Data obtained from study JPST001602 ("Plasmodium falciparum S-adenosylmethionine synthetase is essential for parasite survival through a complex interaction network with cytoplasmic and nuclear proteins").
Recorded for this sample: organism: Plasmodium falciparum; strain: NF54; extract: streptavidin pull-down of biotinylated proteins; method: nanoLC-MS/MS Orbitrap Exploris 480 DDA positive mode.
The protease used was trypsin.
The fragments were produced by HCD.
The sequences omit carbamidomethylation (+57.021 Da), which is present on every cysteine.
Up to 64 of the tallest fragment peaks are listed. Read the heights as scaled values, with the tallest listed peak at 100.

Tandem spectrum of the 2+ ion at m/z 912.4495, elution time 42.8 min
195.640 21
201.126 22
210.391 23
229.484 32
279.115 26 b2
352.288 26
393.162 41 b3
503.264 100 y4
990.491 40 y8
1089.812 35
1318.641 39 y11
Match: FMNITNILDCVPCVK
Assignment confidence: 90%
PTMs: only the fixed ones
Monoisotopic mass: 1822.8780 Da
Error: +3.5 ppm
Share of listed intensity explained: 61%
Bond coverage: 5 of 14
Precursor neutral mass: 1822.884 Da
Residues the ladder does not order: F1-M2, T5-I7, L8-V11, P12-K15